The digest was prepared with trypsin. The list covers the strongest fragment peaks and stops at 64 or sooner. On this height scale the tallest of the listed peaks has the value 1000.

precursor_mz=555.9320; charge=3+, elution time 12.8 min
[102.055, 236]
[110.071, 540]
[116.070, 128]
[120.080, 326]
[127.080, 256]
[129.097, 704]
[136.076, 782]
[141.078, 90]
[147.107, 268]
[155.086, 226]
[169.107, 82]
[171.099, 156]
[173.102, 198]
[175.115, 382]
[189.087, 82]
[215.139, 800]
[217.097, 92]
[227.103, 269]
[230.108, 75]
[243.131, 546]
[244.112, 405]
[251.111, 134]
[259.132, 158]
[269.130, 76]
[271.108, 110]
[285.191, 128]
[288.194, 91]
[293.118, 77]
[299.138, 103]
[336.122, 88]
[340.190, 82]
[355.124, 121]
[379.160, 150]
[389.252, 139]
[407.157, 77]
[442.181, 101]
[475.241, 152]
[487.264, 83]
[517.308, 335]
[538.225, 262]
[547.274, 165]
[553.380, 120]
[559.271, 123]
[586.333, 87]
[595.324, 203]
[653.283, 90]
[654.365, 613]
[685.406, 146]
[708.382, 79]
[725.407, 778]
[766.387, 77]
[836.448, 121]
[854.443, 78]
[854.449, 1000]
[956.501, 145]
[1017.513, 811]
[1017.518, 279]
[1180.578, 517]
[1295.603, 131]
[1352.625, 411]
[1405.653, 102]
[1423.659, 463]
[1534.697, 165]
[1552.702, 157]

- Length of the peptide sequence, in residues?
  Residue count: 14.

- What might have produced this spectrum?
  IEAGDYYEAHQTLR [very high, 99%]

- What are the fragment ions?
  854.449	y7
1017.513	y8
215.139	a2
136.076	immonium Y
725.407	y6
654.365	y5
243.131	b2
110.071	immonium H
1180.578	y9
1423.659	y12
1352.625	y11
517.308	y4
102.055	immonium E
1534.697	y13-H2O
1552.702	y13
389.252	y3
1295.603	y10
836.448	y7-H2O
1405.653	y12-H2O
336.122	internal GDY
708.382	y6-NH3
407.157	internal AGDY